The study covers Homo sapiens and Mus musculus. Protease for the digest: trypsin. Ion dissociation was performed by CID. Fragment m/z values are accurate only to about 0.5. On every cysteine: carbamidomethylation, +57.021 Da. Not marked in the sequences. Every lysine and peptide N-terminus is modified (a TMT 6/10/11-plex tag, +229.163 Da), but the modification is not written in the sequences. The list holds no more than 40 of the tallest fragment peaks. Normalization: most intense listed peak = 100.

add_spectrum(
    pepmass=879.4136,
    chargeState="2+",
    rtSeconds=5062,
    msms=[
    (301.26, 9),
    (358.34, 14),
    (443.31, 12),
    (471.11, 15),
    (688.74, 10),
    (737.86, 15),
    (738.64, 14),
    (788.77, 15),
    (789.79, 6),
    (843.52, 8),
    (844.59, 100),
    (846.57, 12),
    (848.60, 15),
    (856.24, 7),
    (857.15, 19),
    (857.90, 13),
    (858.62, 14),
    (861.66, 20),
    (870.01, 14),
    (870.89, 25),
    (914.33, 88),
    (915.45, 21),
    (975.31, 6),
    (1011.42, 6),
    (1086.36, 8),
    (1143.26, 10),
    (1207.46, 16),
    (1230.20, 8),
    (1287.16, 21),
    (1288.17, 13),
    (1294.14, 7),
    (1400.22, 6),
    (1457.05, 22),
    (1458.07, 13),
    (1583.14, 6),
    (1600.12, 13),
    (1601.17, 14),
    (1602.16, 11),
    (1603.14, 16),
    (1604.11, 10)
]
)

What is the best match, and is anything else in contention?
AGLGSGGDMTMSMTGR (prob. 0.99)

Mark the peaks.
301.26: b1
358.34: b2
443.31: a3
471.11: b3
844.59: b8
914.33: y8
915.45: y8 isotope
975.31: b9
1011.42: y9-18
1086.36: y10
1143.26: y11
1207.46: b11
1230.20: y12

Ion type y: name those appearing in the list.
y8, y10, y11 and y12.